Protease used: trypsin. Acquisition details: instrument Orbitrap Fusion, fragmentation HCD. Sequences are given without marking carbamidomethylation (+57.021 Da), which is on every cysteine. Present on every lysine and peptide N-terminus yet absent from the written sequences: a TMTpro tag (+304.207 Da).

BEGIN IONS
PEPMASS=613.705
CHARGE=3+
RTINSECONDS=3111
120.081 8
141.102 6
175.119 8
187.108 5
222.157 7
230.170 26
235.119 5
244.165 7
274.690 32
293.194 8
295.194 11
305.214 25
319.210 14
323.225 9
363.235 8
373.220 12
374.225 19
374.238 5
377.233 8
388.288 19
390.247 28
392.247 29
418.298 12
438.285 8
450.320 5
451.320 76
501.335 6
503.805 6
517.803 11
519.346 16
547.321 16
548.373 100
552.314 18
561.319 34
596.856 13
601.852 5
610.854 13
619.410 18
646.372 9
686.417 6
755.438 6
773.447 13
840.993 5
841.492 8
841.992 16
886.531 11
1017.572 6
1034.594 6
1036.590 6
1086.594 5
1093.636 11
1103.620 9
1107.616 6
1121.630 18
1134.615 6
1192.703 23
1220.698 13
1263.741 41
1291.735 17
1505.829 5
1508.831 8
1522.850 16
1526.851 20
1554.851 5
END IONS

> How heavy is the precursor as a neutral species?
Subtract 1.00728 from the m/z and multiply the result by 3: 1838.093 Da.

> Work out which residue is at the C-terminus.
K (lysine).

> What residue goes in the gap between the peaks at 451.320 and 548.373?
The gap amounts to 97.053; the matching residue is proline (P) at residue mass 97.053.

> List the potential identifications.
LRESLMSVAPK, probability 99%

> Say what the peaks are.
187.108  internal SV
274.690  y2^2
305.214  cleaved tag
418.298  b1
451.320  y1
517.803  b6^2
548.373  y2
552.314  b7-H2O^2
561.319  b7^2
601.852  b8-H2O^2
610.854  b8^2
619.410  y3
646.372  b9^2
686.417  b3-NH3
773.447  b4-NH3
886.531  b5-NH3
1017.572  b6-NH3
1034.594  b6
1093.636  a7
1103.620  b7-H2O
1121.630  b7
1192.703  a8
1220.698  b8
1263.741  a9
1291.735  b9

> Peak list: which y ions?
y1, y2 and y3.

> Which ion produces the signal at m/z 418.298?
Ion b1 is the peak at m/z 418.298: the first residue (L), charge 1+.